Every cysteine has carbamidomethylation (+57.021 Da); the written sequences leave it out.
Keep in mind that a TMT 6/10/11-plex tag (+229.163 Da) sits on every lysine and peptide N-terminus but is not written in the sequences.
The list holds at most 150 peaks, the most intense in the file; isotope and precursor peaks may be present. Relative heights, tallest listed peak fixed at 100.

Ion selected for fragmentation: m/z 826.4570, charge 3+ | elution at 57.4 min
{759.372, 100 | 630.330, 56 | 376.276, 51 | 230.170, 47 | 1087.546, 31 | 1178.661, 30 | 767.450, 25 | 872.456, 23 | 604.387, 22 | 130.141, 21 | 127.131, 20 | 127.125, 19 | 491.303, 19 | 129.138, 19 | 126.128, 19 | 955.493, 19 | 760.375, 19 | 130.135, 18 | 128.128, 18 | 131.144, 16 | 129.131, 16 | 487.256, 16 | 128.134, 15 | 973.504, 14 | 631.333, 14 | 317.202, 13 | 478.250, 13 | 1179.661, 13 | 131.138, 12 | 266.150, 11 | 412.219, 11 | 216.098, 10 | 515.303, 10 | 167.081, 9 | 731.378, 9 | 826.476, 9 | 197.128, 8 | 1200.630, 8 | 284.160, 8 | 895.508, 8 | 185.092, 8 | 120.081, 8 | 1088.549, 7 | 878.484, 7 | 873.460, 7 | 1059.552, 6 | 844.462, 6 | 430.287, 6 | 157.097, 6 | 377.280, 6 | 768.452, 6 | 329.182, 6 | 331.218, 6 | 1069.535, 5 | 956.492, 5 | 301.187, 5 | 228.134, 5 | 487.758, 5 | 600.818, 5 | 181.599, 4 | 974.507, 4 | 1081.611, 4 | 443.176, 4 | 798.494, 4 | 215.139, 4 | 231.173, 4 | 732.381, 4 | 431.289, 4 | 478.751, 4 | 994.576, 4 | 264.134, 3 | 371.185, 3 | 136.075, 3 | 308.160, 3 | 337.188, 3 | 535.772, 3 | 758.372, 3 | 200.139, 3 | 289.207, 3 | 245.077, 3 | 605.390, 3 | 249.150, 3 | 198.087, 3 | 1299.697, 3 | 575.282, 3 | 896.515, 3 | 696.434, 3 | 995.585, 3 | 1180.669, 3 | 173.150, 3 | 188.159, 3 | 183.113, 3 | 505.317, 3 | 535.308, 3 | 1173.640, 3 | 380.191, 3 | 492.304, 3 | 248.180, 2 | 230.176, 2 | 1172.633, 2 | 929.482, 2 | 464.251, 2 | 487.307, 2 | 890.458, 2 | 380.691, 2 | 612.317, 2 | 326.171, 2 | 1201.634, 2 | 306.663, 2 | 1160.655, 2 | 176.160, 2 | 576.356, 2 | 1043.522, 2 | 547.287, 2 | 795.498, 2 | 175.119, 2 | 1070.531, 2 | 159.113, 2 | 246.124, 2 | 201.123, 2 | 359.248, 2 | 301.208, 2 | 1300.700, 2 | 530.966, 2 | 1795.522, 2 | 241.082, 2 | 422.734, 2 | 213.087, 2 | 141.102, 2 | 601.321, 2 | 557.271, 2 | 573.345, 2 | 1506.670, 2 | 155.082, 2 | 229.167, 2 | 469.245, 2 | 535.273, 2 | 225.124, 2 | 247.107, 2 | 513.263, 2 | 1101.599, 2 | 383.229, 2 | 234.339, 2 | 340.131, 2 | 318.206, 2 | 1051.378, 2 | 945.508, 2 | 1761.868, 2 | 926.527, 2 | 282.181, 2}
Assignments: y1 = 376.276 | y2 = 491.303 | y3 = 604.387 | y4 = 767.450 | y5 = 895.508 | y6 = 994.576 | y7 = 1081.611 | y8 = 1178.661 | b1 = 317.202 | b3 = 515.303 | b4 = 630.330 | b5 = 759.372 | b6 = 872.456 | b7 = 973.504 | b8 = 1087.546 | b9 = 1200.630 | b10 = 1299.697 | y1-NH3 = 359.248 | y5-NH3 = 878.484 | y8-H2O = 1160.655 | b4-H2O = 612.317 | b7-H2O = 955.493 | b8-H2O = 1069.535 | a1 = 289.207 | a3 = 487.307 | a5 = 731.378 | a6 = 844.462 | a7 = 945.508 | a8 = 1059.552 | a9 = 1172.633 | int(PS-CO) = 157.097 | int(PS-H2O) = 167.081 | int(PS) = 185.092 | int(VP) = 197.128 | int(TN-H2O) = 198.087 | int(NL-CO) = 200.139 | int(IT) = 215.139 | int(TN) = 216.098 | int(NL) = 228.134 | int(DE) = 245.077 | int(VPS-H2O) = 266.150 | int(VPS) = 284.160 | int(ITN) = 329.182 | int(VPSV) = 383.229 | int(PSVQ) = 412.219 | int(PTDE) = 443.176 | int(PSVQY) = 575.282 | Imm-Y = 136.075 | tag ion = 230.170 | reporter = 126.128 | reporter = 127.125 | reporter = 127.131 | reporter = 128.128 | reporter = 128.134 | reporter = 129.131 | reporter = 129.138 | reporter = 130.135 | reporter = 130.141 | reporter = 131.138 | reporter = 131.144 | tag ion 13C = 231.173 | b1 13C = 318.206 | y1 13C = 377.280 | y2 13C = 492.304 | y3 13C = 605.390 | b4 13C = 631.333 | a5 13C = 732.381 | b5 13C = 760.375 | y4 13C = 768.452 | b6 13C = 873.460 | y5 13C = 896.515 | b7-H2O 13C = 956.492 | b7 13C = 974.507 | y6 13C = 995.585 | b8-H2O 13C = 1070.531 | b8 13C = 1088.549 | a9 13C = 1173.640 | y8 13C = 1179.661 | y8 13C2 = 1180.669 | b9 13C = 1201.634 | b10 13C = 1300.700
Candidate: SPTDEITNLVPSVQYLDK [secure, 99%]
Modified residues: only the fixed ones
Chemical formula: C105[13C]8H183N23[15N]2O36
Monoisotopic mass: 2476.3467 Da
Precursor error: +1.0 ppm
Explained intensity: 82%
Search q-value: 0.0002
From protein: Adenylate cyclase type 9 (Adcy9, M0R5U4)
Location: 1293-1310
Measured neutral mass: 2476.349 Da

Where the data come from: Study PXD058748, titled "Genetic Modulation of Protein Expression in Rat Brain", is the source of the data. This one is from Rattus norvegicus. The sample: material: whole brain. Digestion of the proteins employed trypsin. Acquisition details: instrument Orbitrap Fusion, fragmentation HCD.